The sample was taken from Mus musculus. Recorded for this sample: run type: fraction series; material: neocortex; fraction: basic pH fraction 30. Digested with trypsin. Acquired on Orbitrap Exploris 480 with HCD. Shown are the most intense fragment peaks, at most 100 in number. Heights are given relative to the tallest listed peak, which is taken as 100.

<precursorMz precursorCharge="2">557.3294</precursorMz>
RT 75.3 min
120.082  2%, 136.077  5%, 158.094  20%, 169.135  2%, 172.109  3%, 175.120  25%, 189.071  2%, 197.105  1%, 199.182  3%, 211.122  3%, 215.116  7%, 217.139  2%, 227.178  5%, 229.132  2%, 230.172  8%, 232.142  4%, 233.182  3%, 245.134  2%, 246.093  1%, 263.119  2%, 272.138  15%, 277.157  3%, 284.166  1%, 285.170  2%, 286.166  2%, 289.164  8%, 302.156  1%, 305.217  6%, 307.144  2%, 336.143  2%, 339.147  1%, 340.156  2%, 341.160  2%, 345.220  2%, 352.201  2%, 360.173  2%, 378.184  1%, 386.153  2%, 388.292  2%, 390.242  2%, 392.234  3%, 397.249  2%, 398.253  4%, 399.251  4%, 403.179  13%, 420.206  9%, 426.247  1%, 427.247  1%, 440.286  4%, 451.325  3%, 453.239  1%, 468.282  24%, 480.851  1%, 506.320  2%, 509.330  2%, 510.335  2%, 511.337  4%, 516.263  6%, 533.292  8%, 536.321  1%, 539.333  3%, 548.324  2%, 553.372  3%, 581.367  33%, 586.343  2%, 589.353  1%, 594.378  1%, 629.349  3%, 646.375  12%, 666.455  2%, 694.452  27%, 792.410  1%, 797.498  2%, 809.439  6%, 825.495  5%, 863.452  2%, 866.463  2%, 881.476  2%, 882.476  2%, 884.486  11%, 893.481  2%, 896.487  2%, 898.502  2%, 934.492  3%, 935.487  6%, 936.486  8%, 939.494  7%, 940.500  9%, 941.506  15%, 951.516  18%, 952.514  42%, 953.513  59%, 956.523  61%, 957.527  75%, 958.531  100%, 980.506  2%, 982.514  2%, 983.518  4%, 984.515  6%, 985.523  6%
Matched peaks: 175.120 [y1], 232.142 [y2], 289.164 [y3], 420.206 [y4], 533.292 [y5], 646.375 [y6], 468.282 [b1], 581.367 [b2], 694.452 [b3], 825.495 [b4], 158.094 [y1-NH3], 215.116 [y2-NH3], 272.138 [y3-NH3], 403.179 [y4-NH3], 516.263 [y5-NH3], 629.349 [y6-NH3], 440.286 [a1], 553.372 [a2], 666.455 [a3], 797.498 [a4], 548.324 [parent-H2O^2+], 246.093 [int(MGG)], 302.156 [int(LMG)], 136.077 [imm. Y], 305.217 [intact tag]
First choice: (+304.21)-YLLMGGR
Match confidence: near certain
Modified residues: a TMTpro tag on the N-terminus | Molecular formula: C44[13C]7H85N11[15N]2O12S | Theoretical neutral mass: 1112.6337 Da | Precursor mass error: +9.5 ppm | Bonds covered: 6 of 6 | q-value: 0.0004 | Protein: NFX1-type zinc finger-containing protein 1 (Znfx1, Q8R151) | Stretches of unproven order: none